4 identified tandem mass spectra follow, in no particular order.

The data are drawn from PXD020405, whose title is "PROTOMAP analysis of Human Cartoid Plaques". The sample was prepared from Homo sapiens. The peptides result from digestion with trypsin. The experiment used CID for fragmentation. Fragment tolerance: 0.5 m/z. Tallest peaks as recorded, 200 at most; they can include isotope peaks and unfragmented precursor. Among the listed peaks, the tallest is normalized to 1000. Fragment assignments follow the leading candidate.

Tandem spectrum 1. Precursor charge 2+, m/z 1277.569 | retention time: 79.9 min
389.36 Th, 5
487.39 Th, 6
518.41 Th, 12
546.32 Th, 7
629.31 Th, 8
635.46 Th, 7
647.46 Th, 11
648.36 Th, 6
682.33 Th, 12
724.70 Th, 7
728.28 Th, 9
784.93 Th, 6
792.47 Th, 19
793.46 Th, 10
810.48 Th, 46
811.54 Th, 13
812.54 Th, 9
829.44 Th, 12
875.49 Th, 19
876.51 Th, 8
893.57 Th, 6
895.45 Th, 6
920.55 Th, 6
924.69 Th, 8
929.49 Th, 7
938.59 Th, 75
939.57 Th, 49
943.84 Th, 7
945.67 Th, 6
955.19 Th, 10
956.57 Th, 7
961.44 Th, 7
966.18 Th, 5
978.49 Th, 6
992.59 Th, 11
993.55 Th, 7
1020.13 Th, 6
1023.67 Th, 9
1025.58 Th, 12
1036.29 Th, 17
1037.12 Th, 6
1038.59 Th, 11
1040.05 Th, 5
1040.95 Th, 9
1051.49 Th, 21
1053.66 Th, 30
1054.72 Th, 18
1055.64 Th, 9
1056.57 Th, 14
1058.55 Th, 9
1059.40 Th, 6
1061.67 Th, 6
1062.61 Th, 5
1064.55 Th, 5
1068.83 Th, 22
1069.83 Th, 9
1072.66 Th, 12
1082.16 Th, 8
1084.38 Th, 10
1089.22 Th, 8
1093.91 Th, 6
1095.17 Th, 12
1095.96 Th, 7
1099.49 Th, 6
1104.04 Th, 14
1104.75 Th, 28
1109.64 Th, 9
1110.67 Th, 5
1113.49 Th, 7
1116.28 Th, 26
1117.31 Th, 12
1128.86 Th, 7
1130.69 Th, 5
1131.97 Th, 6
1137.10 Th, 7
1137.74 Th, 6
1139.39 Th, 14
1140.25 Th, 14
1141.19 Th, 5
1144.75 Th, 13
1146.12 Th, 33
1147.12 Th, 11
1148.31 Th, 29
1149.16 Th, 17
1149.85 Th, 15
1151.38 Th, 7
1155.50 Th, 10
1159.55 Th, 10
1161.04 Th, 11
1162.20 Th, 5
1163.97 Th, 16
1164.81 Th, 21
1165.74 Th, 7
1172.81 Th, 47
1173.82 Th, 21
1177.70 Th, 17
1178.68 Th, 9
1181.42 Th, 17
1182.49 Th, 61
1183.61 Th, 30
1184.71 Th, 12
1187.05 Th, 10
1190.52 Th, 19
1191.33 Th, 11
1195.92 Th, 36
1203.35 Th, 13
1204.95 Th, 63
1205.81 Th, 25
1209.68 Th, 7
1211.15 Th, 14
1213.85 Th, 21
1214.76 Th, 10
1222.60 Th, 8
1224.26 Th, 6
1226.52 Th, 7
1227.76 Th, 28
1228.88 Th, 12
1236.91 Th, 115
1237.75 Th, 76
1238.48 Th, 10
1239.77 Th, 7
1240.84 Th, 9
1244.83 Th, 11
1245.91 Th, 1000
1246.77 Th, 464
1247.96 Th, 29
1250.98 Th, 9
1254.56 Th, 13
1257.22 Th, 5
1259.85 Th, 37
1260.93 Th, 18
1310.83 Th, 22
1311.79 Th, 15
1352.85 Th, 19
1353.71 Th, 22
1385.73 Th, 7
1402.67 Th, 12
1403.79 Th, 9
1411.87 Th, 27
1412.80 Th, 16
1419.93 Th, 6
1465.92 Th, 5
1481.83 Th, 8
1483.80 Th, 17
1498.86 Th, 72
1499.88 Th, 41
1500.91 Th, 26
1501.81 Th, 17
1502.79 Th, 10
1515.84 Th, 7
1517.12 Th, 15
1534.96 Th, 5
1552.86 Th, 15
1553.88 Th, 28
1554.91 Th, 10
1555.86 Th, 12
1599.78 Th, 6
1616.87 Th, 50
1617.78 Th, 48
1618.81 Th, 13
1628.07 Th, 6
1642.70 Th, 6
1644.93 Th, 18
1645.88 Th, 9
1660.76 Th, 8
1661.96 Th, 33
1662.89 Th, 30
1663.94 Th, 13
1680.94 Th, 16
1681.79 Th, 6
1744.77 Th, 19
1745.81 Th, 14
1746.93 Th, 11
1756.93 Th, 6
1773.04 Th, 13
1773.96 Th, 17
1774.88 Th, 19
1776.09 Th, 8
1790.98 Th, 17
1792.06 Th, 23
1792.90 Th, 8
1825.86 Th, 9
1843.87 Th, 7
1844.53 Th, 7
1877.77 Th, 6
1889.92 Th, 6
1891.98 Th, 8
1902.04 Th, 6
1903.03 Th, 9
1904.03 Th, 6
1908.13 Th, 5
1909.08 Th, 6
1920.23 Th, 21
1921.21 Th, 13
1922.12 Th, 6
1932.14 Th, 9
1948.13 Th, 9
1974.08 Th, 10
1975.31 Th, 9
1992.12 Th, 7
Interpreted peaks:
810.48,y6
938.59,y7 +K
1053.66,y8 +D
1310.83,y10 +KE
1411.87,y11 +T
1498.86,y12 +S
1661.96,y13 +Y
1068.83,y17^2
1616.87,b14
811.54,y6 iso1
939.57,y7 iso1
1054.72,y8 iso1
1311.79,y10 iso1
1412.80,y11 iso1
1499.88,y12 iso1
1617.78,b14 iso1
1662.89,y13 iso1
First choice: SLM[Oxidation]ASEEEYSTKEDKYEEEIK (confidence 99%)
Elemental formula: C108H168N24O45S | Observed mass: 2553.123 Da

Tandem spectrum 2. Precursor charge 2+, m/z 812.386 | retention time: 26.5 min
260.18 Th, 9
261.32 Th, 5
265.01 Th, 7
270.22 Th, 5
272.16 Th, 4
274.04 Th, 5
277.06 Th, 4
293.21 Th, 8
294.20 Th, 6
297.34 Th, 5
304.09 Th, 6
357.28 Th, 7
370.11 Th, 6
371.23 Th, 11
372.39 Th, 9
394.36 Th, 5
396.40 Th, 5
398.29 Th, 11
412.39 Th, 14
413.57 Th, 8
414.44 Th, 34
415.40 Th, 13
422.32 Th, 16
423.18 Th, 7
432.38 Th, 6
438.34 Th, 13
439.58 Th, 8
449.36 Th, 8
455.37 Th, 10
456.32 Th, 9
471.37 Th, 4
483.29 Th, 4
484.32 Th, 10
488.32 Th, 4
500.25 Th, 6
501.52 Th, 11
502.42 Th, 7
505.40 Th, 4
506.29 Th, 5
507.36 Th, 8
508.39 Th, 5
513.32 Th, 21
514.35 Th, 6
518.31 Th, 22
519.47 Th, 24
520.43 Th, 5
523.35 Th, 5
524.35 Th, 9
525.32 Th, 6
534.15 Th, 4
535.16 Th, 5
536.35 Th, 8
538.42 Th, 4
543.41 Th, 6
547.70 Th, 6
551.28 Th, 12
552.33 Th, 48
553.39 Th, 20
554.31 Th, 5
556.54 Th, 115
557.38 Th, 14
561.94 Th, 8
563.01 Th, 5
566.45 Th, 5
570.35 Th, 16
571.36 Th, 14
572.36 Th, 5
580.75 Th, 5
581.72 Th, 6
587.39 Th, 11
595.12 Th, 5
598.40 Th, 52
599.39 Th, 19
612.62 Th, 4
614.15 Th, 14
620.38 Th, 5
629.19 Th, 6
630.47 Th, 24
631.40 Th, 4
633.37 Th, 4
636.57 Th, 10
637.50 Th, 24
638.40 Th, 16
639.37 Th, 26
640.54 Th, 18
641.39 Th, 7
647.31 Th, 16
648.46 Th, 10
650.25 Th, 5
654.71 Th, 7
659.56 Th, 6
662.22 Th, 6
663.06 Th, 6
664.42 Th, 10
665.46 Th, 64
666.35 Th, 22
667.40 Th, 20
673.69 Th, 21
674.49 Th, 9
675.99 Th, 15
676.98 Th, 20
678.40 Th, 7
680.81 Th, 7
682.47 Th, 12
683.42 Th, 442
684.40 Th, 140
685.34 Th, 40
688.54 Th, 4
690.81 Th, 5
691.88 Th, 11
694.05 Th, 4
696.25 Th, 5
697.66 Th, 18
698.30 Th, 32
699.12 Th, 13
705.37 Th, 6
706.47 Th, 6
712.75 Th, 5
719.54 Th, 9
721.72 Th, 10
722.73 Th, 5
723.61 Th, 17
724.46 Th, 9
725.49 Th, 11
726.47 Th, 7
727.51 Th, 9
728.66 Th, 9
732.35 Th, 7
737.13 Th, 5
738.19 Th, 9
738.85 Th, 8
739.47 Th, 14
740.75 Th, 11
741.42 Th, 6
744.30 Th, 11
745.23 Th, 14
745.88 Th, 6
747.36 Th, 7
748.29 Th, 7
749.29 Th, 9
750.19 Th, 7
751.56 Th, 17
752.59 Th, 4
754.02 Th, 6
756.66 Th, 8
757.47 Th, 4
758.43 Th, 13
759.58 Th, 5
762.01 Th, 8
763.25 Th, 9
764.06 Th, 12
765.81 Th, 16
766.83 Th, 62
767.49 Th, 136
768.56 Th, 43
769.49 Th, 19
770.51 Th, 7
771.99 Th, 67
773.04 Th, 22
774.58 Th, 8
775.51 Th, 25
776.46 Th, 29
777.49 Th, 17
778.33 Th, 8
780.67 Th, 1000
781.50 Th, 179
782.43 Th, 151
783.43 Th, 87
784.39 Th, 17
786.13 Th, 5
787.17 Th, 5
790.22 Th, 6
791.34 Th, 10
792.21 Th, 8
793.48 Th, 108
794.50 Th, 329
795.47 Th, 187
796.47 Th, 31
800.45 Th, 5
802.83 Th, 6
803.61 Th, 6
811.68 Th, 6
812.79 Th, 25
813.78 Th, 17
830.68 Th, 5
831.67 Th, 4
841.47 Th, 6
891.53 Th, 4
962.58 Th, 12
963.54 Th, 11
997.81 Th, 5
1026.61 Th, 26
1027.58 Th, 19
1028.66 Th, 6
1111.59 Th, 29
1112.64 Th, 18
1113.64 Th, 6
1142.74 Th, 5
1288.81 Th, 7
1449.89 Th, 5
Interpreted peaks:
598.40,y5
1111.59,y9
556.54,y9^2
513.32,b4
1026.61,b8
676.98,b11^2 +PTQ
514.35,b4 iso1
599.39,y5 iso1
1027.58,b8 iso1
1112.64,y9 iso1
First choice: M[Oxidation]LHDNRNEPTQPR (confidence 90%)
Elemental formula: C65H106N24O23S | Protein match: PDZ and LIM domain protein 3 (PDLIM3, Q53GG5) | Protein positions: 236-248 | Observed mass: 1622.757 Da

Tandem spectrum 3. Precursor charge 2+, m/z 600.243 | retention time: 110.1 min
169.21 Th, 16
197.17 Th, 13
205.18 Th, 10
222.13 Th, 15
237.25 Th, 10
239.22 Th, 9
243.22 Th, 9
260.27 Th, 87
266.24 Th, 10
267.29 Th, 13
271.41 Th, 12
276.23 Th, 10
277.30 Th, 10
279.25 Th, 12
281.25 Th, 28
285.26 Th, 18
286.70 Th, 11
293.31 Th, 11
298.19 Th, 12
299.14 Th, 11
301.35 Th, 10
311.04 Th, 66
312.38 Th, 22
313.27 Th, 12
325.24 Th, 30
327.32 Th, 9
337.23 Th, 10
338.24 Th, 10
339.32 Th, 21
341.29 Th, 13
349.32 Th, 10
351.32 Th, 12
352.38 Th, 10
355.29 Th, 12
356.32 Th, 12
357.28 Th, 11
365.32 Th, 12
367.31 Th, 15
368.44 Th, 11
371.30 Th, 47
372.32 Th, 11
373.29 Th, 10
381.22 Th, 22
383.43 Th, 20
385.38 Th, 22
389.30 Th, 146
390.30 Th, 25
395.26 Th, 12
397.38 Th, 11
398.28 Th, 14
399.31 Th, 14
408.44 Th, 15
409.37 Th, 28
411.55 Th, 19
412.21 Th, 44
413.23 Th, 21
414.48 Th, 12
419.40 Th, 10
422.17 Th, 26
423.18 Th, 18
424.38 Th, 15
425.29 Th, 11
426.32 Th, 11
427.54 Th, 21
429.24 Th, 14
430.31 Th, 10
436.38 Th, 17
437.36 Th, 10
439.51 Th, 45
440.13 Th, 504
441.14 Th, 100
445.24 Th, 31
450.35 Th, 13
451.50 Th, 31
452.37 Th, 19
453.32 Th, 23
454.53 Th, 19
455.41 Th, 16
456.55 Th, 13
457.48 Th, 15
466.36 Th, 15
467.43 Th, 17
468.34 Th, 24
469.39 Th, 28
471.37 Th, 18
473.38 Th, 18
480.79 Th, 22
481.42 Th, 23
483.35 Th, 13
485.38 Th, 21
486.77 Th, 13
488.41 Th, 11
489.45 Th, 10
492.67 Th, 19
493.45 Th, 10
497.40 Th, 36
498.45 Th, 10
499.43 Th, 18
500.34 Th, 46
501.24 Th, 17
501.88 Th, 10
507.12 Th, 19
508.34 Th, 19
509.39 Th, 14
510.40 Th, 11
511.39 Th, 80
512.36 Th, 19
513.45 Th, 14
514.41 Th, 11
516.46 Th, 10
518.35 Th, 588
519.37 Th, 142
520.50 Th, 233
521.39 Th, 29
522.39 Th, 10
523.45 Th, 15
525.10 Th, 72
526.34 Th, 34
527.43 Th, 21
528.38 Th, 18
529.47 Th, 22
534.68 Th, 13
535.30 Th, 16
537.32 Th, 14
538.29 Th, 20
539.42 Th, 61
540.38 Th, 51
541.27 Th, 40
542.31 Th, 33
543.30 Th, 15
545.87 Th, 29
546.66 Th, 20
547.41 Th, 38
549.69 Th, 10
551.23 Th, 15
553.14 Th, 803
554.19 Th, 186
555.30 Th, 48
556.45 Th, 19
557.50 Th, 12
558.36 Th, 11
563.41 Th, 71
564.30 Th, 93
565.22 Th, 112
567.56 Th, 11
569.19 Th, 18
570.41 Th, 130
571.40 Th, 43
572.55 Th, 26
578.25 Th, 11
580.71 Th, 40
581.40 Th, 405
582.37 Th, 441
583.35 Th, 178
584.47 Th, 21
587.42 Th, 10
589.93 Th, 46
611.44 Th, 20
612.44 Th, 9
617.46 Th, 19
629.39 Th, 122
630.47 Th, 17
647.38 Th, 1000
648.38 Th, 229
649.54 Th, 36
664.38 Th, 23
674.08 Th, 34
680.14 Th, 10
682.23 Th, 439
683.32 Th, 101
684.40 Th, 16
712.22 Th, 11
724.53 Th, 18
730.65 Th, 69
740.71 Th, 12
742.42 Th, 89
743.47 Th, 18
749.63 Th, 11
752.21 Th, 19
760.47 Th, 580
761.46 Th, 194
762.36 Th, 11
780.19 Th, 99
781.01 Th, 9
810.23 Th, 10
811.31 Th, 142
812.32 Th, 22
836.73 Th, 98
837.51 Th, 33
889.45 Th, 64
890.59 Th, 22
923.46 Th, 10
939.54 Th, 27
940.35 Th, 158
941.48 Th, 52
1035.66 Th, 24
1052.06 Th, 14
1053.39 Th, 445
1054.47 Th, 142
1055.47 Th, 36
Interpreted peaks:
260.27,y2 +LK
389.30,y3 +E
518.35,y4 +E
647.38,y5 +E
553.14,b4
682.23,b5 +E
811.31,b6 +E
940.35,b7 +E
1053.39,b8 +L
371.30,y3-H2O
500.34,y4-H2O
629.39,y5-H2O
372.32,y3-H2O iso1
390.30,y3 iso1
501.24,y4-H2O iso1
519.37,y4 iso1
554.19,b4 iso1
630.47,y5-H2O iso1
648.38,y5 iso1
683.32,b5 iso1
812.32,b6 iso1
941.48,b7 iso1
1054.47,b8 iso1
First choice: M[Oxidation]EEM[Oxidation]EEELK (confidence 99%)
Elemental formula: C47H78N10O22S2 | Protein match: E3 ubiquitin-protein ligase TRIM9 (TRIM9, Q9C026) | Protein positions: 1-9 | Observed mass: 1198.471 Da

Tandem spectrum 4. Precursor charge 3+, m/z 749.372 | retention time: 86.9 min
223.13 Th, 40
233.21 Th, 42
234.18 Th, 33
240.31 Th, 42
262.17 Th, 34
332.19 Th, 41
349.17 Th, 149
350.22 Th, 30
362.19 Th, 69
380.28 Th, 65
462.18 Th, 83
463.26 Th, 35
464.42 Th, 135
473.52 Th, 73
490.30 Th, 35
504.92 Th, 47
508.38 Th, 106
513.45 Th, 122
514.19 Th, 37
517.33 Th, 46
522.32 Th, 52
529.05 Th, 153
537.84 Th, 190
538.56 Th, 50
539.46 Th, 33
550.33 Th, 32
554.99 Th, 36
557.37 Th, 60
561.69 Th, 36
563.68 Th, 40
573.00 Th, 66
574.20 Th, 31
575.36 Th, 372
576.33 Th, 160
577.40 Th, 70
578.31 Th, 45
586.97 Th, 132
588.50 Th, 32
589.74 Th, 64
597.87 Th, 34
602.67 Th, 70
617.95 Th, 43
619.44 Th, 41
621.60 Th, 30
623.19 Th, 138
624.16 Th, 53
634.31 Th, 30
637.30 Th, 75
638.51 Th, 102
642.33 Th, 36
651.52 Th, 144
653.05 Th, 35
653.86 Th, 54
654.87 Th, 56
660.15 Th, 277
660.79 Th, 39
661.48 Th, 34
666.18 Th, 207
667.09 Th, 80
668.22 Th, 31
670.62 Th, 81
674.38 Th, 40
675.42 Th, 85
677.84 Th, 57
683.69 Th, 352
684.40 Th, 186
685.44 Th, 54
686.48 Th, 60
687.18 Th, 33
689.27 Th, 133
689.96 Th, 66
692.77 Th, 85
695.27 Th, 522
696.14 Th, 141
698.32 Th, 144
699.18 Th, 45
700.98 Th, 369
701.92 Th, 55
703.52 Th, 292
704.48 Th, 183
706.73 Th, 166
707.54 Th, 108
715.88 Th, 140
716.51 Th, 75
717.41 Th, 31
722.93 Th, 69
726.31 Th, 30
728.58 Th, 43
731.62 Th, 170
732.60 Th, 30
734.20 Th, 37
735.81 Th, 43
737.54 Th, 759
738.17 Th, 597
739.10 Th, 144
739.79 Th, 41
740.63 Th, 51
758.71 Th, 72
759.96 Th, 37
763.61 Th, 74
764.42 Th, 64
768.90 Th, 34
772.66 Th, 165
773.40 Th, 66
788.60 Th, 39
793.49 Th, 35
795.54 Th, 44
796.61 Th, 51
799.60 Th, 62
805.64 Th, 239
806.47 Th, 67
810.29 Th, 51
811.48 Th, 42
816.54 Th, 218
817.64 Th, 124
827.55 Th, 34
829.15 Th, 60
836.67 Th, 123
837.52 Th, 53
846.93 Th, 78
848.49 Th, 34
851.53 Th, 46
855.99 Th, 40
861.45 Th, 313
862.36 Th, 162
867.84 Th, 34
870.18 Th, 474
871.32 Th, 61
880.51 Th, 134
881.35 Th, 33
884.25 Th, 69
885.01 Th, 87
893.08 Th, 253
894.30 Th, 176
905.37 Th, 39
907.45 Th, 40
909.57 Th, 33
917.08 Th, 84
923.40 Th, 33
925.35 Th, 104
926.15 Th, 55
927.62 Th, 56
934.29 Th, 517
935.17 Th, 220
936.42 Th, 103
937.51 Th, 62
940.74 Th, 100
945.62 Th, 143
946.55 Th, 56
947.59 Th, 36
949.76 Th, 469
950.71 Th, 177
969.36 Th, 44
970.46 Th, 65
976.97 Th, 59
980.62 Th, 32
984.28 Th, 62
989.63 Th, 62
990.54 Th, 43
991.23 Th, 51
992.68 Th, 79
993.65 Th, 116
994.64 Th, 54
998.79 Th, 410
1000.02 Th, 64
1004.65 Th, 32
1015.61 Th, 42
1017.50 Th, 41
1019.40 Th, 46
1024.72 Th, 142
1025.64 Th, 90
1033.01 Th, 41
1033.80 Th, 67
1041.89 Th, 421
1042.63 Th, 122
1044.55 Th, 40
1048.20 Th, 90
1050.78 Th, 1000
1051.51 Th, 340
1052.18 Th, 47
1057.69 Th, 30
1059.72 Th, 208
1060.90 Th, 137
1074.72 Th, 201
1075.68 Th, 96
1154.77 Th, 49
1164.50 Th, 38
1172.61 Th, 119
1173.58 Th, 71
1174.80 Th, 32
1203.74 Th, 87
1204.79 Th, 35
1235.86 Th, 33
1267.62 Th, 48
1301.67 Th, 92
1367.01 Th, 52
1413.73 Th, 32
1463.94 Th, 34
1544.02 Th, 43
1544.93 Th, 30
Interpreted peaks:
1074.72,y8
715.88,y11^2 +VPC[Carbamidomethyl]
772.66,y12^2 +I
836.67,y13^2 +Q
893.08,y14^2 +L
949.76,y15^2 +I
349.17,b3 +NSF
462.18,b4 +I
575.36,b5 +L
703.52,b6 +Q
816.54,b7 +I
1172.61,b10 +VPC[Carbamidomethyl]
586.97,b10^2
1463.94,b12 +QY
1050.78,b17^2
940.74,y15-H2O^2
1041.89,b17-H2O^2
675.42,a6
350.22,b3 iso1
463.26,b4 iso1
576.33,b5 iso1
817.64,b7 iso1
1075.68,y8 iso1
1173.58,b10 iso1
First choice: NSFILQIVPC[Carbamidomethyl]QYM[Oxidation]LQTM[Oxidation]K (confidence 90%)
Elemental formula: C99H160N24O29S3 | Protein match: Mediator of RNA polymerase II transcription subunit 13-like (MED13L, Q71F56) | Protein positions: 1720-1737 | Observed mass: 2245.094 Da